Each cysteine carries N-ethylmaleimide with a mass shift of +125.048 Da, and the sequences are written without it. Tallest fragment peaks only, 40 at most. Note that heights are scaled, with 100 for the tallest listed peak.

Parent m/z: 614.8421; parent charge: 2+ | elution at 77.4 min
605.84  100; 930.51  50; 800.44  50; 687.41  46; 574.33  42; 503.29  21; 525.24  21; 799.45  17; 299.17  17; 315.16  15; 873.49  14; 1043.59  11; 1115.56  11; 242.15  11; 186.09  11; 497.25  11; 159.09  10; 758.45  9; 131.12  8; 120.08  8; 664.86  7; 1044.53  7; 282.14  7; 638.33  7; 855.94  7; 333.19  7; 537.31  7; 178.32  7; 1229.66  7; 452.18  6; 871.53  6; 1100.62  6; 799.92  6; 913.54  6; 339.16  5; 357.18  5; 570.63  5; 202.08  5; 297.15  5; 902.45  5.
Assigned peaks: 333.19 (y3 +ASR), 503.29 (y5 +GL), 574.33 (y6 +A), 687.41 (y7 +L), 873.49 (y8 +W), 930.51 (y9 +G), 1043.59 (y10 +I), 1100.62 (y11 +G), 186.09 (b2 +QG), 299.17 (b3 +I), 282.14 (b3-NH3), 339.16 (b4-NH3), 525.24 (b5-NH3), 638.33 (b6-NH3), 605.84 (prec-H2O++), 242.15 (internal-LAG), 159.09 (imm. W)
Plausible peptides: {"QGIGWLAGLASR": "99%"}
Mods: none; Matched intensity: 64%; Cleavages seen: 8 of 11; Order not shown by the fragments: G8-L9, A10-R12

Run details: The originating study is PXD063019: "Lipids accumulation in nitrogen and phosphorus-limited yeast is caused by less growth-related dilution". The study's record names Yarrowia lipolytica and Rhodotorula toruloides. Conditions of this sample: strain: IFO0880; material: cells; method: label-free data-dependent acquisition, Orbitrap Fusion Lumos. Peptides were generated by digestion with trypsin. The fragments were produced by HCD.